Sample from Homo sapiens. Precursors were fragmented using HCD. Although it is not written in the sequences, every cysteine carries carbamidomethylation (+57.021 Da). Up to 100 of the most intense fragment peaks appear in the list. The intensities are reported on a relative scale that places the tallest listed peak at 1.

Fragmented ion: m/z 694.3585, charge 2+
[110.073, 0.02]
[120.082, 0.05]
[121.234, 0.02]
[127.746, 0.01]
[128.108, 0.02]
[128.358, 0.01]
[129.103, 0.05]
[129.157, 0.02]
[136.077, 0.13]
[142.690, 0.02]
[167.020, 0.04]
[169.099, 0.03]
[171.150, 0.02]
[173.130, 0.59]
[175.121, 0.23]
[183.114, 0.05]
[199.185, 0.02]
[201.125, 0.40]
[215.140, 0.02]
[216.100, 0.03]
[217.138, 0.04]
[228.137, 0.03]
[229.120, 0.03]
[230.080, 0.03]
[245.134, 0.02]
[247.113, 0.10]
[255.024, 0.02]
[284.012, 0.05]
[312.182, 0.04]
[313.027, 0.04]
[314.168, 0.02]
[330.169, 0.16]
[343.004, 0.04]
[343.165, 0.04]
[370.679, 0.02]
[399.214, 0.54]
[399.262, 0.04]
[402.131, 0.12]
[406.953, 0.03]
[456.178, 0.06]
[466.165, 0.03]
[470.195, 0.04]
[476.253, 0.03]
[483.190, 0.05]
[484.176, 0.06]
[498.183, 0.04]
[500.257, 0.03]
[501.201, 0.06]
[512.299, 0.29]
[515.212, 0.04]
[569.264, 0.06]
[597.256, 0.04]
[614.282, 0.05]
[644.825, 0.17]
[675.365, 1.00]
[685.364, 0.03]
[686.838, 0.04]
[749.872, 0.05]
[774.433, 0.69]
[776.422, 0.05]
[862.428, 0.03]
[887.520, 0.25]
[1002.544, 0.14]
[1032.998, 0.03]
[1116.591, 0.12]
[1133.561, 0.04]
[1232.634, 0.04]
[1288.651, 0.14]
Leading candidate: VGDNDLVYISHR [99%]
Mods: none
Monoisotopic mass: 1386.6892 Da
Precursor error: +9.6 ppm
Order taken from the database: G2-D3
Peak identities:
175.121  y(1)+ +R
312.182  y(2)+ +H
399.214  y(3)+ +S
512.299  y(4)+ +I
675.365  y(5)+ +Y
774.433  y(6)+ +V
887.520  y(7)+ +L
1002.544  y(8)+ +D
1116.591  y(9)+ +N
1288.651  y(11)+ +GD
644.825  y(11)++
501.201  b(5)+
614.282  b(6)+ +L
483.190  b(5)-H2O+
484.176  b(5)-NH3+
597.256  b(6)-NH3+
129.103  a(2)+
173.130  internal IS-CO
183.114  internal IS-H2O
201.125  internal IS
229.120  internal DL
230.080  internal DN
343.165  internal NDL
402.131  internal GDND
110.073  Imm-H
136.077  Imm-Y